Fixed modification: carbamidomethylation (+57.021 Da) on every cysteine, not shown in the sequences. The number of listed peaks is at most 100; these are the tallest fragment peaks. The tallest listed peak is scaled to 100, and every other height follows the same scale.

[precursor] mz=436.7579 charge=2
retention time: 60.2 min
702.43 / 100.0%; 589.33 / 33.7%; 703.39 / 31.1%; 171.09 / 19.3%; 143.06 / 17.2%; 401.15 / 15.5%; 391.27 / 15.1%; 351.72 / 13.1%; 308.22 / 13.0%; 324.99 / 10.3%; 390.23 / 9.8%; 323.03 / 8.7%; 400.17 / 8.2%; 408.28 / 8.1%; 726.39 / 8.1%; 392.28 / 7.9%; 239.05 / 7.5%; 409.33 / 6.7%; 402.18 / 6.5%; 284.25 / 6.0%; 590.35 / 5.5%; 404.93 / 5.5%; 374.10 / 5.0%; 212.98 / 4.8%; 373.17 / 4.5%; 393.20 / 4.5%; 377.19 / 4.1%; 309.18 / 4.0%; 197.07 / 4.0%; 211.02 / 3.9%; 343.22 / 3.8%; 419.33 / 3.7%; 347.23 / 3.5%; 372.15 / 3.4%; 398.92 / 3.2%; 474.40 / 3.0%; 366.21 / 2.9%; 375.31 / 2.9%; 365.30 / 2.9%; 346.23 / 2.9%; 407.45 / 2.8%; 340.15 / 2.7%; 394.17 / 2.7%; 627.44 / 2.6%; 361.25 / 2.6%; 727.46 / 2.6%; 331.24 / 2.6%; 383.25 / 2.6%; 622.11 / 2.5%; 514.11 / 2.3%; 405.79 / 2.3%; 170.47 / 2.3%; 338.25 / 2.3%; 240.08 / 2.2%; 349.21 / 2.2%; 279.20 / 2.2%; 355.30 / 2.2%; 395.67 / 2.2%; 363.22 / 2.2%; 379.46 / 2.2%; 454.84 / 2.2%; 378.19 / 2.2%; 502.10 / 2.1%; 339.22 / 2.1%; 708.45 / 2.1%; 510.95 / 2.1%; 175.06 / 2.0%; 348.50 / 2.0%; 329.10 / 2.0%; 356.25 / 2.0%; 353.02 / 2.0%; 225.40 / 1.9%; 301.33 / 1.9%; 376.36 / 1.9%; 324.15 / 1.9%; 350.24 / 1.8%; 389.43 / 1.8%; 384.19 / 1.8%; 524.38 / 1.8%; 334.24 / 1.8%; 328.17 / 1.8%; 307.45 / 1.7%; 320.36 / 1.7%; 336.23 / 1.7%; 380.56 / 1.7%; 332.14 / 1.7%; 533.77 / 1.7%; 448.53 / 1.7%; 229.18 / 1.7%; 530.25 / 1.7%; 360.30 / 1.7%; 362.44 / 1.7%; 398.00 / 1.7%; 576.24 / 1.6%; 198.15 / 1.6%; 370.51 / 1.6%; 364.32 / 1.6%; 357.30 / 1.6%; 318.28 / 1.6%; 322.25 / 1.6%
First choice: GLLDDLVK
Confidence: very high, 99%
Formula: C39H69N9O13
Intensity explained: 46%
Bonds covered: 6 of 7
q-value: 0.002
Source protein: Uncharacterized protein (TCDM_08046, V5AT73)
Protein positions: 175-182
Measured neutral mass: 871.501 Da
Annotation: 143.06 (a(2)+), 171.09 (b(2)+), 284.25 (b(3)+), 351.72 (y(6)++), 408.28 (y(7)++), 474.40 (y(4)+), 589.33 (y(5)+), 590.35 (y(5)+ isotope), 627.44 (b(6)+), 702.43 (y(6)+), 703.39 (y(6)+ isotope), 708.45 (b(7)-H2O+), 726.39 (b(7)+), 727.46 (b(7)+ isotope)

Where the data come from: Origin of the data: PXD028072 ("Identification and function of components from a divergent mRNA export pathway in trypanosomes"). Species: Trypanosoma cruzi Dm28c. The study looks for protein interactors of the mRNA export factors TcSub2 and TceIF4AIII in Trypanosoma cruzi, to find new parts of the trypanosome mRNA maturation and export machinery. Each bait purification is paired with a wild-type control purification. The digesting enzyme was trypsin. Data acquired on LTQ Orbitrap XL ETD. Fragment m/z values are accurate only to about 0.5.